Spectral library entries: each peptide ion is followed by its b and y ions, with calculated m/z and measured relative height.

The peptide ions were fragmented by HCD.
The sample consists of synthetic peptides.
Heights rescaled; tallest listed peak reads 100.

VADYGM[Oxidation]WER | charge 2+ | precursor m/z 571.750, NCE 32
171.113 71 b2
175.119 28 y1
286.140 48 b3
304.162 7 y2
319.142 3 y4^2
429.184 18 y6^2
490.241 16 y3
637.276 13 y4
694.298 74 y5
857.361 51 y6
972.388 100 y7
1043.425 63 y8

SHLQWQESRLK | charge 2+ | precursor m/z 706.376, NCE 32
147.113 2 y1
225.098 100 b2
260.197 2 y2
338.182 43 b3
416.298 2 y3
466.241 14 b4
473.759 1 y7^2
503.330 13 y4
537.788 1 y8^2
576.781 7 b9^2
594.330 5 y9^2
632.373 7 y5
633.323 3 b10^2
652.320 4 b5
662.860 9 y10^2
760.431 15 y6
780.379 2 b6
909.421 2 b7
946.510 31 y7
1074.569 32 y8
1187.653 35 y9

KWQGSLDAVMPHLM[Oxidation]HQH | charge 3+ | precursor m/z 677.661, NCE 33
156.077 100 y1
158.094 1 b2^2
284.135 7 y2
315.182 7 b2
408.206 4 b7^2
409.690 11 y6^2
421.194 12 y3
443.240 8 b3
443.725 2 b8^2
458.216 19 y7^2
493.259 1 b9^2
500.262 1 b4
523.737 3 y8^2
558.779 1 b10^2
573.271 2 y9^2
587.294 3 b5
608.789 3 y10^2
675.835 3 b12^2
681.314 8 y5
700.378 4 b6
732.377 3 b13^2
794.872 2 y14^2
805.895 2 b14^2
815.405 11 b7
818.373 8 y6
858.901 2 y15^2
874.424 1 b15^2
886.442 16 b8
915.425 21 y7
938.453 1 b16^2
985.510 12 b9
1046.466 4 y8
1116.551 5 b10
1145.534 1 y9
1216.571 1 y10

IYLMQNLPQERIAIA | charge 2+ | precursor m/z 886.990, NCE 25
203.139 10 y2
277.155 31 b2
390.239 29 b3
521.279 7 b4
543.361 8 y5
649.338 6 b5
672.404 4 y6
693.864 18 b11^2
748.916 4 y13^2
750.406 18 b12^2
763.381 13 b6
785.924 56 b13^2
800.462 4 y7
842.466 32 b14^2
876.465 30 b7
897.515 100 y8
1010.599 19 y9
1124.642 21 y10
1252.701 21 y11
1383.741 12 y12
1496.825 6 y13

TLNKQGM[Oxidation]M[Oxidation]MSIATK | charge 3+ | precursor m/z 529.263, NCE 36
147.113 81 y1
215.139 75 b2
248.160 100 y2
319.198 89 y3
432.282 24 y4
519.314 60 y5
629.304 29 y11^2
650.354 27 y6
686.325 38 y12^2
797.390 19 y7
1001.446 38 y9
1129.505 6 y10

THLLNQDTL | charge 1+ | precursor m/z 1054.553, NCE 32
239.114 63 b2
352.198 100 b3
465.282 26 b4
476.235 3 y4
579.325 19 b5
590.278 4 y5
703.362 3 y6
707.383 13 b6
816.446 4 y7
822.410 14 b7
923.458 6 b8
953.505 4 y8

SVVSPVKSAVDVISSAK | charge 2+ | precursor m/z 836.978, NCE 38
147.113 35 y1
187.108 100 b2
218.150 23 y2
286.176 25 b3
305.182 19 y3
373.208 5 b4
392.214 41 y4
470.261 5 b5
505.298 17 y5
535.298 5 b11^2
552.817 6 y11^2
604.366 17 y6
650.877 10 y13^2
719.393 13 y7
818.462 12 y8
855.493 4 b9
889.499 6 y9
976.531 35 y10
1069.589 19 b11
1104.626 19 y11
1168.657 6 b12
1203.694 3 y12
1300.747 15 y13

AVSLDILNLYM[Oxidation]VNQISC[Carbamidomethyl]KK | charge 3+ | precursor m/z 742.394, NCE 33
147.113 50 y1
171.113 100 b2
258.145 45 b3
275.208 11 y2
435.238 22 y3
522.270 55 y4
635.354 17 y5
643.815 17 y10^2
700.357 27 y11^2
757.379 30 y12^2
813.921 34 y13^2
870.463 33 y14^2
877.456 38 y7
927.976 32 y15^2
976.524 40 y8
1028.034 30 y17^2
1123.560 25 y9
1286.623 47 y10
1399.707 16 y11

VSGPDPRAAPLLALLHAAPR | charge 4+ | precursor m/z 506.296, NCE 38
175.119 7 y1
187.108 14 b2
244.129 1 b3
272.172 10 y2
276.156 64 y5^2
332.698 16 y6^2
343.209 21 y3
389.240 7 y7^2
391.249 1 y11^3
414.246 71 y4
424.759 8 y8^2
426.222 1 b9^2
456.209 5 b5
481.301 6 y9^2
522.991 50 y15^3
531.291 2 b11^2
537.843 1 y10^2
551.305 100 y5
586.369 3 y11^2
612.692 6 y18^3
641.702 7 y19^3
657.406 1 y13^2
664.389 51 y6
777.473 23 y7
783.983 4 y15^2
848.510 26 y8
851.437 1 b9
961.594 10 y9
1074.678 2 y10